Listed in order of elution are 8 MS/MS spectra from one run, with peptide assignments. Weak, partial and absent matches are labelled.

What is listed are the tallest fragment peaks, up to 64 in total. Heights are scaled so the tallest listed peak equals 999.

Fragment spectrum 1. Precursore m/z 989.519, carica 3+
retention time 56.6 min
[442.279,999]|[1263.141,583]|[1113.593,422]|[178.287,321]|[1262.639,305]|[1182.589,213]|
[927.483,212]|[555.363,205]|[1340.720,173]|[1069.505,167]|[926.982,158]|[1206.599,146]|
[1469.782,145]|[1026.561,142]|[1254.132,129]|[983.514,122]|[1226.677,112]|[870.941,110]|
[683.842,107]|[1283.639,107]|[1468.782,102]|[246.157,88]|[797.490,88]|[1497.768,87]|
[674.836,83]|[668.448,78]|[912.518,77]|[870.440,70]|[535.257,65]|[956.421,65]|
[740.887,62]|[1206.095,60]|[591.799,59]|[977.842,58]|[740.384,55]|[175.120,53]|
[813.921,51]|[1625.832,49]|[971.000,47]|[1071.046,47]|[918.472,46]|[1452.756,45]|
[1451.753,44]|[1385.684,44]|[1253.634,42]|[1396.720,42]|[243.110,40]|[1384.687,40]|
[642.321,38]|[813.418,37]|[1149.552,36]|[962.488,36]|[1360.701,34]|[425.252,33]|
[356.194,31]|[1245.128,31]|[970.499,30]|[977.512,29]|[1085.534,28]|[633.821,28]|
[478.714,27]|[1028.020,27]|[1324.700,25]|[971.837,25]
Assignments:
  175.120 y1 +R
  246.157 y2 +A
  442.279 y4 +PV
  555.363 y5 +L
  668.448 y6 +L
  797.490 y7 +E
  912.518 y8 +D
  1026.561 y9 +N
  1113.593 y10 +S
  1226.677 y11 +L
  1340.720 y12 +N
  1468.782 y13 +Q
  243.110 b3 +AGN
  956.421 b9
  478.714 b9 2+
  1069.505 b10 +L
  535.257 b10 2+
  1182.589 b11 +L
  591.799 b11 2+
  1283.639 b12 +T
  642.321 b12 2+
  1384.687 b13 +T
  1497.768 b14 +L
  1625.832 b15 +Q
  813.418 b15 2+
  870.440 b16 2+ +N
  926.982 b17 2+ +L
  970.499 b18 2+ +S
  1149.552 b21 2+ +NDE
  1206.095 b22 2+ +L
  1262.639 b23 2+ +L
  1360.701 b25 2+ +PV
  425.252 y4-NH3
  1451.753 y13-NH3
  683.842 b13-H2O 2+
  740.384 b14-H2O 2+
  918.472 b17-NH3 2+
  1253.634 b23-H2O 2+
  1254.132 b23-NH3 2+
  1469.782 a14
  983.514 parent-NH3 3+
  356.194 LQN internal
  740.887 b14-H2O 2+ isotope
  813.921 b15 2+ isotope
  870.941 b16 2+ isotope
  927.483 b17 2+ isotope
  971.000 b18 2+ isotope
  1206.599 b22 2+ isotope
  1263.141 b23 2+ isotope
  1385.684 b13 isotope
  1452.756 y13-NH3 isotope
Peptide call: AGNDANRQELLTTLQNLSNDELLPVAR picked at isotope +1
How sure: 90%
Close rivals: none found

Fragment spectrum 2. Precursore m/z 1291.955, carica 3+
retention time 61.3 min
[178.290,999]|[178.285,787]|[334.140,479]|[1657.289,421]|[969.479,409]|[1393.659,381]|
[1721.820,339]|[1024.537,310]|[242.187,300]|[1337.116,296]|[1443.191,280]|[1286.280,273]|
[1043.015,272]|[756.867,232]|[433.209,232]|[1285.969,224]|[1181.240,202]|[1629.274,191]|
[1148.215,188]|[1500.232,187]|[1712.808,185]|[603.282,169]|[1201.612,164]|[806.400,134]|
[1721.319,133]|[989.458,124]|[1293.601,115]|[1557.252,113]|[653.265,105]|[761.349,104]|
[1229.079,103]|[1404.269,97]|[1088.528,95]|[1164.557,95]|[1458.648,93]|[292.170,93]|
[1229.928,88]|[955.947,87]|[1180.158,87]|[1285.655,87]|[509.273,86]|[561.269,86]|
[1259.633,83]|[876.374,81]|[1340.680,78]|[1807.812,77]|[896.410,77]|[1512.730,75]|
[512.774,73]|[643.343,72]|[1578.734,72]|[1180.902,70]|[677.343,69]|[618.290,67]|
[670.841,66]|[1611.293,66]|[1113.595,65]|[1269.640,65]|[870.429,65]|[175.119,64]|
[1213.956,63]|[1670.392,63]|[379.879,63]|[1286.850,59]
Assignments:
  175.119 y1 +R
  677.343 y6
  1024.537 y9 +PHL
  512.774 y9 2+
  1269.640 y12 +SGT
  1340.680 y13 +A
  670.841 y13 2+
  1512.730 y15 +GD
  756.867 y15 2+
  806.400 y16 2+ +V
  870.429 y17 2+ +Q
  969.479 y19 2+ +PT
  1043.015 y20 2+ +F
  1164.557 y22 2+ +NE
  1229.079 y23 2+ +E
  1293.601 y24 2+ +E
  1337.116 y25 2+ +S
  1393.659 y26 2+ +L
  1443.191 y27 2+ +V
  1557.252 y29 2+ +DI
  1657.289 y31 2+ +GE[Methyl]
  1721.319 y32 2+ +Q
  1180.902 y33 3+ +V
  1229.928 y34 3+ +F
  334.140 b3 +DAF
  433.209 b4 +V
  561.269 b5 +Q
  618.290 b6 +G
  761.349 b7 +E[Methyl]
  876.374 b8 +D
  989.458 b9 +I
  1088.528 b10 +V
  1201.612 b11 +L
  1712.808 y32-NH3 2+
  1286.280 parent-NH3 3+
  1181.240 y33 3+ isotope
  1721.820 y32 2+ isotope
Peptide call: DAFVQGE[Methyl]DIVLSEENEFPTQVGDASGTPHLSVGC[Carbamidomethyl]VR
How sure: 90%
Close rivals: none found

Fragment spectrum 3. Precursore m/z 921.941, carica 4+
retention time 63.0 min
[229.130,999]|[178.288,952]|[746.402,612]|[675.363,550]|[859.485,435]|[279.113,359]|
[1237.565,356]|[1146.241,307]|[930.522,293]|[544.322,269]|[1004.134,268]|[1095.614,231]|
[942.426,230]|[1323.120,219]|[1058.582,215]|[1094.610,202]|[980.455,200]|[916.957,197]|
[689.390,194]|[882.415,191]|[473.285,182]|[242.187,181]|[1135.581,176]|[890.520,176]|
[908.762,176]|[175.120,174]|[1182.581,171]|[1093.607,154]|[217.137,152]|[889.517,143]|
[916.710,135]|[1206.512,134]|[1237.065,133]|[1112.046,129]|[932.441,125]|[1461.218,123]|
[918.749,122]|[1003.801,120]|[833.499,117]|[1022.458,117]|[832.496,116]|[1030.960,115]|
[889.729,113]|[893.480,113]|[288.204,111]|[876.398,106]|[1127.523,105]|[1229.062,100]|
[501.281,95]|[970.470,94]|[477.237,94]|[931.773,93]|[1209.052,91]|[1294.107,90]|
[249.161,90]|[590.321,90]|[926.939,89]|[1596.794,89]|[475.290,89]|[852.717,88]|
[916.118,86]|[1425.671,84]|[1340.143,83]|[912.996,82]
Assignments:
  175.120 y1 +R
  288.204 y2 +L
  473.285 y4 +NA
  544.322 y5 +A
  675.363 y6 +M
  859.485 y8 +LA
  930.522 y9 +A
  501.281 y10 2+ +A
  1058.582 y11 +G
  477.237 b4
  590.321 b5 +L
  689.390 b6 +V
  893.480 b8 +GF
  1030.960 b19 2+
  249.161 a2
Peptide call: IYAELVGFGMSSDAYHMTSPPENGAGAALAMANALR picked at isotope +1
How sure: 75%
Close rivals: IYAELVGFGMSSDAYHMTSPPEN[Deamidated]GAGAALAMANALR (prob. 10%)
The 1 Da shift has two readings: isotope or deamidation.

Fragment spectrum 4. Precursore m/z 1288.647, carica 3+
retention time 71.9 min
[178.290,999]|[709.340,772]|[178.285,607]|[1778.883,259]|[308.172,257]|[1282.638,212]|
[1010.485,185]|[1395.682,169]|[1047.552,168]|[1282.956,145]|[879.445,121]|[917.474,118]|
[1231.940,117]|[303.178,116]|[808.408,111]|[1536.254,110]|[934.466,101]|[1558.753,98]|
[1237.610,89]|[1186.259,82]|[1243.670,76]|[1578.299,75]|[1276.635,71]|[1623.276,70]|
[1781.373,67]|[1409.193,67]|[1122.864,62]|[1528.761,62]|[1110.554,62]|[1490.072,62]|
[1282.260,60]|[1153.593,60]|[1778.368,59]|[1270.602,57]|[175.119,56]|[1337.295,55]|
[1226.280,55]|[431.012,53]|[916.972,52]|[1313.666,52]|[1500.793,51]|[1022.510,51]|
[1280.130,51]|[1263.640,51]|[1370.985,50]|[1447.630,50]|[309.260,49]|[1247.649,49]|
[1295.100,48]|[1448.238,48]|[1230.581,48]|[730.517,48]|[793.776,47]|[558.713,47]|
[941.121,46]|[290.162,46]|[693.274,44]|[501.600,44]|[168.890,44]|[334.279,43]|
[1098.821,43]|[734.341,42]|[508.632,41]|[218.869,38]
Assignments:
  175.119 y1 +R
  303.178 y2 +Q
  709.340 y6
  808.408 y7 +V
  879.445 y8 +A
  1010.485 y9 +M
  1237.610 y12 +GAV
  1395.682 y14 +GT
  1558.753 y15 +Y
  1778.368 y33 2+
  308.172 b3 +AVH
  934.466 b9
  1047.552 b10 +I
  1243.670 b12 +PV
  1500.793 b14 +WA
  916.972 b17 2+ +ANF
  1313.666 b24 2+
  290.162 b3-H2O
  1282.638 parent-NH3 3+
  917.474 b17 2+ isotope
  1778.883 y33 2+ isotope
Peptide call: AVHPLTGEEIPVWAANFVLMEYGTGAVMAVPGHDQR picked at isotope +1
How sure: 35%
Close rivals: AVHPLTGEEIPVWAAN[Deamidated]FVLMEYGTGAVMAVPGHDQR (prob. 35%)
The 1 Da shift has two readings: isotope or deamidation.

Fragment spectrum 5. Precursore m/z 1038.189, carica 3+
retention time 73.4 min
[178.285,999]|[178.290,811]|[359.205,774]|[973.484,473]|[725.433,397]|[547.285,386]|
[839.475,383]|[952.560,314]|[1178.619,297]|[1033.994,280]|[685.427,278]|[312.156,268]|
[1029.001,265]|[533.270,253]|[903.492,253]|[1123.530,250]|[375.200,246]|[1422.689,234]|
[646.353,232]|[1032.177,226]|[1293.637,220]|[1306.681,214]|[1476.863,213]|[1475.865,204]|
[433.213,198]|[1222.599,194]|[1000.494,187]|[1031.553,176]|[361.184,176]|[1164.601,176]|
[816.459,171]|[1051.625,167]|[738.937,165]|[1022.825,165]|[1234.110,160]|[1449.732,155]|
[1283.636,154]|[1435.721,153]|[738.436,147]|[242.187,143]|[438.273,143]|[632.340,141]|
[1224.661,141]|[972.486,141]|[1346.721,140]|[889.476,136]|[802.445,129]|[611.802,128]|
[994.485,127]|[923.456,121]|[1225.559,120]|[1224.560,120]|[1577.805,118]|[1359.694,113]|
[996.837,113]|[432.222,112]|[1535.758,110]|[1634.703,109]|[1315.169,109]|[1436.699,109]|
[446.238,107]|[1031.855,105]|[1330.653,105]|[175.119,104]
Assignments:
  175.119 y1 +R
  1435.721 b14
  994.485 b20-NH3 2+
  1032.177 parent-H2O 3+
Peptide call: GEPYLFSGVSPSTISGSKIPSMQAC[Carbamidomethyl]LSRR
How sure: 25%
Close rivals: GIGN[Deamidated]AIGTYFIDLAQKEM[Oxidation]QETLETLPSR (prob. 5%)

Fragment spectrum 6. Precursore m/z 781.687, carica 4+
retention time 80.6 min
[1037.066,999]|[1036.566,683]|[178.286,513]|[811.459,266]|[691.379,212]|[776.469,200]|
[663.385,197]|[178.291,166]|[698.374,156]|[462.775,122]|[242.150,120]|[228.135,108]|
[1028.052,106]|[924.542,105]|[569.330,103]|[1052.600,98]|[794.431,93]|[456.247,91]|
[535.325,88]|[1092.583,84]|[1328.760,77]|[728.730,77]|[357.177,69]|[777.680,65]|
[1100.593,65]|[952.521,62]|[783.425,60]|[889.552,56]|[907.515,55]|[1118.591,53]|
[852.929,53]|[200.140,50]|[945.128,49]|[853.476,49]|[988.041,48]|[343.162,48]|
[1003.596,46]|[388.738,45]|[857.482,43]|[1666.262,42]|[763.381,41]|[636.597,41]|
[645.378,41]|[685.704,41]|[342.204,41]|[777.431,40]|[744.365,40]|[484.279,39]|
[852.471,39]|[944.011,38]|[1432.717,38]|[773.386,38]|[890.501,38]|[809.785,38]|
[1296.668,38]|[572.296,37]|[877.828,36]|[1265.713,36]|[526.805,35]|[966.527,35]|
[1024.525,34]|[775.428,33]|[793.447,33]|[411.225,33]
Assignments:
  535.325 y4
  663.385 y5 +Q
  776.469 y6 +L
  388.738 y6 2+
  889.552 y7 +L
  1003.596 y8 +N
  1328.760 y11 +PDL
  793.447 y13 2+ +KE
  857.482 y14 2+ +Q
  952.521 y15 2+ +W[Trp->Kynurenin]
  988.041 y16 2+ +A
  1036.566 y17 2+ +P
  691.379 y17 3+
  1100.593 y18 2+ +Q
  852.471 y21 3+ +ELL
  228.135 b2 +LN
  357.177 b3 +E
  456.247 b4 +V
  569.330 b5 +I
  698.374 b6 +E
  811.459 b7 +L
  924.542 b8 +L
  1052.600 b9 +Q
  944.011 y15-NH3 2+
  1028.052 y17-NH3 2+
  794.431 b7-NH3
  907.515 b8-NH3
  200.140 a2
  777.431 parent-NH3 4+
  242.150 LQ internal
  342.204 EVI internal
  343.162 NEV internal
  484.279 ELLQ internal
  744.365 PAW[Trp->Kynurenin]QKE internal
  777.680 parent-NH3 4+ isotope
  1037.066 y17 2+ isotope
Peptide call: LNEVIELLQPAW[Trp->Kynurenin]QKEPDLNLLQFLQK
How sure: 90%
Close rivals: none found

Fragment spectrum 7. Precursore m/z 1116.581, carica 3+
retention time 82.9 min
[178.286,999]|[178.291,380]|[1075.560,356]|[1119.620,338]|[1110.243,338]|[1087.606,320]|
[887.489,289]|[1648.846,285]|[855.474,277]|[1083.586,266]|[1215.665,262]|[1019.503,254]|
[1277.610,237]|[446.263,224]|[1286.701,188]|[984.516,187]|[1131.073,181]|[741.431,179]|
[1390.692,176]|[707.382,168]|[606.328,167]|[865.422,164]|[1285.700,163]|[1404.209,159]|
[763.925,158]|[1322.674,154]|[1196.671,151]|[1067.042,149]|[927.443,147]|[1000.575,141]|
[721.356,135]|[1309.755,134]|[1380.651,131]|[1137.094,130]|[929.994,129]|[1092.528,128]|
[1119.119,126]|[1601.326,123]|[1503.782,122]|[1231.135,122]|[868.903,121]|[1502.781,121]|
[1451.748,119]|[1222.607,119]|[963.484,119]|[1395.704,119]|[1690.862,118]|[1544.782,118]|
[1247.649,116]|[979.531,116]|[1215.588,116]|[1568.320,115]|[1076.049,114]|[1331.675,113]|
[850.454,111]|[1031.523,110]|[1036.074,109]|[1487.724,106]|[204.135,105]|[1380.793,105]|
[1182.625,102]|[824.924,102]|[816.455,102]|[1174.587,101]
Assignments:
  446.263 y4
  816.455 y7 +EQI
  887.489 y8 +A
  1000.575 y9 +L
  1087.606 y10 +S
  1215.665 y11 +Q
  1286.701 y12 +A
  1502.781 y14 +DT
  1690.862 y16 +ST
  1137.094 y22 2+
  865.422 b8
  1075.560 b10 +PL
  1285.700 b12 +PI
  707.382 b14 2+ +AG
  763.925 b15 2+ +L
  1031.523 b20 2+
  1067.042 b21 2+ +A
  1131.073 b22 2+ +Q
  1174.587 b23 2+ +S
  1231.135 b24 2+ +L
  1451.748 b28 2+
  1544.782 b30 2+ +DA
  1601.326 b31 2+ +L
  1222.607 b24-NH3 2+
  1503.782 y14 isotope
Peptide call: N[Deamidated]GQVQSHLPLPIAGLMSTDTAQSLAEQIDALK
How sure: 85%
Close rivals: none found

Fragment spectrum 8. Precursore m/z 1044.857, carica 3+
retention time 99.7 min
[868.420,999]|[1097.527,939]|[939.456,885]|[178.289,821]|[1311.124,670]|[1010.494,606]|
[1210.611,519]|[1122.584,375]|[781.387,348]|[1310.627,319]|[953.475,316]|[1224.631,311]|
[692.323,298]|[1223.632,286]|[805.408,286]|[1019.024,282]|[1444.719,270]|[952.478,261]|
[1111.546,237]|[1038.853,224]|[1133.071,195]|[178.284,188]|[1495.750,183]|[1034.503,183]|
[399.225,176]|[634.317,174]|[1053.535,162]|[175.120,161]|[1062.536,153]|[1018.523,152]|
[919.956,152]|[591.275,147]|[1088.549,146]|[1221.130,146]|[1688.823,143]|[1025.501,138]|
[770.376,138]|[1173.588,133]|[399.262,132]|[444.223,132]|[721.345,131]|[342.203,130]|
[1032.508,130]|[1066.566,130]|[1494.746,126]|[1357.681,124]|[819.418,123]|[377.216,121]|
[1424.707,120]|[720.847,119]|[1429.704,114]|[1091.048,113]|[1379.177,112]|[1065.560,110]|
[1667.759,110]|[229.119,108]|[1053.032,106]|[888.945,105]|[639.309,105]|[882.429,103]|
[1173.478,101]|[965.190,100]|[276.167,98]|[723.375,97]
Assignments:
  175.120 y1 +R
  591.275 y5
  692.323 y6 +T
  805.408 y7 +L
  952.478 y8 +F
  1065.560 y9 +L
  1122.584 y10 +G
  1223.632 y11 +T
  1494.746 y14 +AEA
  720.847 b13 2+
  770.376 b14 2+ +V
  919.956 b17 2+ +VAE
  1034.503 b20 2+ +ATG
  1091.048 b21 2+ +L
  1221.130 b23 2+ +FL
  1025.501 b20-H2O 2+
  1038.853 parent-H2O 3+
  399.225 VVAE internal
  721.345 b13 2+ isotope
  953.475 y8 isotope
  1066.566 y9 isotope
  1224.631 y11 isotope
  1495.750 y14 isotope
Peptide call: DPAN[Deamidated]LKWDEVGVDVVAEATGLFLTDETAR
How sure: 70%
Close rivals: none found

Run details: Sample origin: Escherichia coli. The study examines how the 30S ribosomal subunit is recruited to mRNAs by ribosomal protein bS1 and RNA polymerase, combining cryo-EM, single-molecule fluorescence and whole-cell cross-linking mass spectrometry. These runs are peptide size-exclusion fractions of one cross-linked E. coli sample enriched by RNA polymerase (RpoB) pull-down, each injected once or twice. The sample: fraction: peptide SEC fraction 6. Digestion: trypsin. Acquired on Orbitrap Fusion Lumos with HCD.